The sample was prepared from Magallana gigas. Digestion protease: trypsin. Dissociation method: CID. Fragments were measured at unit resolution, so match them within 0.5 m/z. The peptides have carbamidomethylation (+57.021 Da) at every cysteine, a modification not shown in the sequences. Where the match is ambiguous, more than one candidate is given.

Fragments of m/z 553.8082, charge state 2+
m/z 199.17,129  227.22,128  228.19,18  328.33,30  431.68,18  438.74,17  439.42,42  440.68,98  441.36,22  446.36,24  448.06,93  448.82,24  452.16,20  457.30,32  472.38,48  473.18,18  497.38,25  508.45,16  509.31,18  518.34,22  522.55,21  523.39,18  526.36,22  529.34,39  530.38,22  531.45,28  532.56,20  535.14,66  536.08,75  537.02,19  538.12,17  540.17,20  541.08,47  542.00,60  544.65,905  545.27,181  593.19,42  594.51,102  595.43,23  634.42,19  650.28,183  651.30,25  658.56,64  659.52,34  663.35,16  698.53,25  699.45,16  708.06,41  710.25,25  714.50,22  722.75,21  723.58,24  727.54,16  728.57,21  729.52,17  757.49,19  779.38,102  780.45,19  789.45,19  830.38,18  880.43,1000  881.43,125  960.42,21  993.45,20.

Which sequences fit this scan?
1. LITEGFDLAK 0.99

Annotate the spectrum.
199.17,a2
227.22,b2
328.33,b3
440.68,y8 2+
446.36,y4
457.30,b4
544.65,precursor-H2O 2+
650.28,y6
651.30,y6 13C
779.38,y7
780.45,y7 13C
880.43,y8
881.43,y8 13C
960.42,b9
993.45,y9

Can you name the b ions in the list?
b2, b3, b4 and b9.

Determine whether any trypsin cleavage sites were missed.
None.

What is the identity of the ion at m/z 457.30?
The ion b4 accounts for m/z 457.30: the first 4 residues (LITE), charge 1+.